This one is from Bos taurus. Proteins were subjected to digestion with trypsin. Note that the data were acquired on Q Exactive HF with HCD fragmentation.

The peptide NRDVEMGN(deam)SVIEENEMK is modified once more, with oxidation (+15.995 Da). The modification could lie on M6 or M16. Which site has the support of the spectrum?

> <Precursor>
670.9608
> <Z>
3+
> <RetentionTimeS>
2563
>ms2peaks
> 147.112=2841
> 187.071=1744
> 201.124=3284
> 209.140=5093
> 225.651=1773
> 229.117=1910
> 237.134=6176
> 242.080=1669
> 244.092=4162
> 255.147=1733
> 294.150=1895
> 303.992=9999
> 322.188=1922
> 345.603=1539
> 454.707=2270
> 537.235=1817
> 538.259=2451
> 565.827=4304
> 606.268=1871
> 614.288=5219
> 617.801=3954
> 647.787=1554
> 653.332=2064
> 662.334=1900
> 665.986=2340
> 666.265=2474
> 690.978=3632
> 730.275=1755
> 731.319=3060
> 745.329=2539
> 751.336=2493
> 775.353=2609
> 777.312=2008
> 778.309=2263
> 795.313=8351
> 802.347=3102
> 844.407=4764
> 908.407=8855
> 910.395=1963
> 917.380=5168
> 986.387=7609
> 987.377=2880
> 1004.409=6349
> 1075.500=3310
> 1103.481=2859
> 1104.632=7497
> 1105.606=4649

The answer is M16, corresponding to NRDVEMGN(deam)SVIEENEM(ox)K. Take y6 at 795.313, y7 at 908.407 and b9 at 1004.409: this evidence fits M16 and not M6.

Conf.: very high, 99%
Fragment annotation: [(147.112, "y1 +K"), (294.150, "y2 +M(ox)"), (537.235, "y4 +NE"), (666.265, "y5 +E"), (795.313, "y6 +E"), (908.407, "y7 +I"), (454.707, "y7²⁺"), (614.288, "b5"), (745.329, "b6 +M"), (802.347, "b7 +G"), (917.380, "b8 +N(deam)"), (1004.409, "b9 +S"), (1103.481, "b10 +V"), (731.319, "y6-CH4SO"), (777.312, "y6-H2O"), (844.407, "y7-CH4SO"), (986.387, "b9-H2O"), (987.377, "b9-NH3")]